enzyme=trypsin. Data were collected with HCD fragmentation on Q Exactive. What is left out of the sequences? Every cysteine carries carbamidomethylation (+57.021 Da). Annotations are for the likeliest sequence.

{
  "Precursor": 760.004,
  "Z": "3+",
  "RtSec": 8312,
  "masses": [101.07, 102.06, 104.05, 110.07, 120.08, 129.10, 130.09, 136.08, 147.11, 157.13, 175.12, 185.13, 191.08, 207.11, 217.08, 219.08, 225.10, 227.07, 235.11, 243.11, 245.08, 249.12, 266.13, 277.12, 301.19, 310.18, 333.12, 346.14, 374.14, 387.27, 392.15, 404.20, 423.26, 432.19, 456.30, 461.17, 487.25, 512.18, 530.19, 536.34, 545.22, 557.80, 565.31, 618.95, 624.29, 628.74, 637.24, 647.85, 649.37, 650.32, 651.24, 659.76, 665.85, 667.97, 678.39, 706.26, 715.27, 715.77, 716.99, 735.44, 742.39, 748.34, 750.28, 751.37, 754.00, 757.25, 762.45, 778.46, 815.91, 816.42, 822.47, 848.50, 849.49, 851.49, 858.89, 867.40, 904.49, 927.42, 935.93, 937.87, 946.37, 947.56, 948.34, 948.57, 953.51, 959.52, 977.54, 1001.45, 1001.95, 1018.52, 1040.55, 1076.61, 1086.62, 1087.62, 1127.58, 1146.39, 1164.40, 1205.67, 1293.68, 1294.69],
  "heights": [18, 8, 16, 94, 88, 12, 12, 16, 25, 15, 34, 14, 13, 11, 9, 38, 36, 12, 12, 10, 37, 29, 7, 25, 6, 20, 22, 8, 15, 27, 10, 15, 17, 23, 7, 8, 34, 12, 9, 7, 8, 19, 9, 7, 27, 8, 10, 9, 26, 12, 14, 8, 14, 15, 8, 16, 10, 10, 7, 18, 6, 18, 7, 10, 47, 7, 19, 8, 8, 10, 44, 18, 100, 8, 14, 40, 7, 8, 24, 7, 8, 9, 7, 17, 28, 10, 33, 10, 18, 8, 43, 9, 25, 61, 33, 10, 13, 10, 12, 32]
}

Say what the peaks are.
175.12 [y1 +R], 387.27 [y3 +LV], 649.37 [y5 +FD], 762.45 [y6 +L], 849.49 [y7 +S], 977.54 [y8 +Q], 557.80 [y9(2+) +H], 665.85 [y11(2+) +TD], 867.40 [y14(2+) +CQD], 935.93 [y15(2+) +H], 624.29 [y15(3+)], 1001.45 [y16(2+) +M], 667.97 [y16(3+)], 716.99 [y17(3+) +F], 277.12 [b2 +EF], 545.22 [b4 +MH], 948.34 [b7 +CQD], 651.24 [b10(2+) +TDH], 715.27 [b11(2+) +Q], 946.37 [b15(2+)], 959.52 [y8-H2O], 858.89 [y14-NH3(2+)], 927.42 [y15-NH3(2+)], 1146.39 [b9-H2O], 706.26 [b11-H2O(2+)], 750.28 [b12-NH3(2+)], 937.87 [b15-NH3(2+)], 102.06 [a1], 249.12 [a2], 754.00 [precursor-H2O(3+)], 217.08 [int. DT], 266.13 [int. HQ], 101.07 [imm. Q], 104.05 [imm. M], 110.07 [imm. H], 120.08 [imm. F], 715.77 [b11(2+) isotope], 1001.95 [y16(2+) isotope]

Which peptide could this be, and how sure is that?
EFMHCQDTDHQSLFDLVR (firm, 99%)
Probable second peptide in the scan: EDFSSMSAQLLYK [z=2] - 147.11 [y1], 245.08 [b2], 310.18 [y2], 392.15 [b3], 423.26 [y3], 536.34 [y4], 735.44 [y6], 822.47 [y7], 953.51 [y8], 1040.55 [y9], 1127.58 [y10]